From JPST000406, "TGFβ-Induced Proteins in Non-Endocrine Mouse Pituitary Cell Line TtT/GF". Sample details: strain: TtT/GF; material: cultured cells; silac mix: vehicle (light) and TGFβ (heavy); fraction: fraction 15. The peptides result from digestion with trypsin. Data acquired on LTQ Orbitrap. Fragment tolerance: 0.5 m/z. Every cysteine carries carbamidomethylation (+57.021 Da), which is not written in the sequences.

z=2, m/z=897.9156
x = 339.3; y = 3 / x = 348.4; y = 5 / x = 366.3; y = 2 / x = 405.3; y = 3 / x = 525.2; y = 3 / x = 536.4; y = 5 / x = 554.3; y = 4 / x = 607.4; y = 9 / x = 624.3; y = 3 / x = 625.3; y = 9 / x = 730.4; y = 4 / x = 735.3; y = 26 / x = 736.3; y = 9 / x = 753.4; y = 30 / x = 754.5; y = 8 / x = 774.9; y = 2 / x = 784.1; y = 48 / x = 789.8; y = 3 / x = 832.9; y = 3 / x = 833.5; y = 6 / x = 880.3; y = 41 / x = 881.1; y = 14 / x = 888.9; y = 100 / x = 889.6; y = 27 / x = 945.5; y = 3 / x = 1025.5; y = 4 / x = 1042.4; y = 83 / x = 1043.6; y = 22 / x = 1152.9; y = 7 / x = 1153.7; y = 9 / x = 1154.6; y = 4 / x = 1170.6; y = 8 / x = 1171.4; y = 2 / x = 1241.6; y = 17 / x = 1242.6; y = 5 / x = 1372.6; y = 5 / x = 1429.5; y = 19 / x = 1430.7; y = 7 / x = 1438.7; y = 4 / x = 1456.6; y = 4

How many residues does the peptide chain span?
15 residues.

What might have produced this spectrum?
#1 EVHGMAQPSQNNYWK[+6.0201], probability 99%

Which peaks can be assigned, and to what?
339.3 y2, 366.3 b3, 405.3 b4-18, 554.3 b5, 607.4 b6-18, 625.3 b6, 730.4 y5, 735.3 b7-18, 753.4 b7, 754.5 b7 M+1, 774.9 y13-18(2+), 784.1 y13(2+), 888.9 precursor-18(2+), 945.5 y7, 1025.5 y8-17, 1042.4 y8, 1043.6 y8 M+1, 1153.7 y9-17, 1154.6 y9-17 M+1, 1170.6 y9, 1171.4 y9 M+1, 1241.6 y10, 1242.6 y10 M+1, 1372.6 y11, 1429.5 y12, 1430.7 y12 M+1, 1438.7 b13-18, 1456.6 b13

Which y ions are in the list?
y2, y5, y7, y8, y9, y10, y11, y12 and y13.

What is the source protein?
Stromal cell-derived factor 2 (Sdf2, Q9DCT5), residues 175 to 189.

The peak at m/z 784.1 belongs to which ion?
The peak at m/z 784.1 is the ion y13(2+), which here means the last 13 residues (HGMAQPSQNNYWK), charge 2+.